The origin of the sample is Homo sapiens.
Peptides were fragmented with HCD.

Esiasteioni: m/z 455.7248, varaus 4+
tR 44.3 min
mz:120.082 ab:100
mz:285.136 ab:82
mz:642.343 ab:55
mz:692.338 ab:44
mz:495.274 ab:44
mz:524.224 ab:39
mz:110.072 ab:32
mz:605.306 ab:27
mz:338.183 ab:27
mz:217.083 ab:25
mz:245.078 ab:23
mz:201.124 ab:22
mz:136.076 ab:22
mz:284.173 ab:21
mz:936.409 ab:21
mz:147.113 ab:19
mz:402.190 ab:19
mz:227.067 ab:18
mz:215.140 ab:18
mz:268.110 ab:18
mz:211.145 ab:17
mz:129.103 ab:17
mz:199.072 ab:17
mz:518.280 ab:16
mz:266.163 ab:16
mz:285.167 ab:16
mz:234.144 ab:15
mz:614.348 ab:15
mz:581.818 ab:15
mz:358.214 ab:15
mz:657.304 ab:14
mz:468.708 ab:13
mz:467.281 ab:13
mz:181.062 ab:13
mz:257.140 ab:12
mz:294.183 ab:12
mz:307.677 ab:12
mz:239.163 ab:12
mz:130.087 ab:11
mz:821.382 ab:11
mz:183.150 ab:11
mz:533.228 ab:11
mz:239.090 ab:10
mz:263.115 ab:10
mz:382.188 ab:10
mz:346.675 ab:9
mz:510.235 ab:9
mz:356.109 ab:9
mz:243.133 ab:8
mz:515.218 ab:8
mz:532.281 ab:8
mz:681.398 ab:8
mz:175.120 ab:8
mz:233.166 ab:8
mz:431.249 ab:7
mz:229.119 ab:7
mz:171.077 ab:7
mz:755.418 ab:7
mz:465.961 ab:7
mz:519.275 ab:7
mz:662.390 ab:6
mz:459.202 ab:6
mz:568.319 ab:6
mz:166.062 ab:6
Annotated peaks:
  147.11 y1
  284.17 y2
  605.31 y5
  692.34 y6
  346.68 y6++
  821.38 y7
  936.41 y8
  468.71 y8++
  533.23 y9++
  285.14 b2
  382.19 b3
  495.27 b4
  642.34 b5
  129.10 y1-H2O
  130.09 y1-NH3
  266.16 y2-H2O
  402.19 y7-H2O++
  524.22 y9-H2O++
  257.14 a2
  467.28 a4
  614.35 a5
  183.15 PL-CO internal
  199.07 ES-H2O internal
  211.15 PL internal
  215.14 LE-CO internal
  217.08 ES internal
  227.07 ED-H2O internal
  243.13 LE internal
  245.08 ED internal
  358.21 PLF internal
  459.20 SSFH internal
  110.07 imm. H
  120.08 imm. F
Peptide: FHPLFLEDESSSFHK
Certainty: 99%
Modifications: none
Error: +6.8 ppm
Cleavages seen: 11 of 14
Source protein: Plasma alpha-L-fucosidase (FUCA2, Q9BTY2)
Location: 187-201
Species: Homo sapiens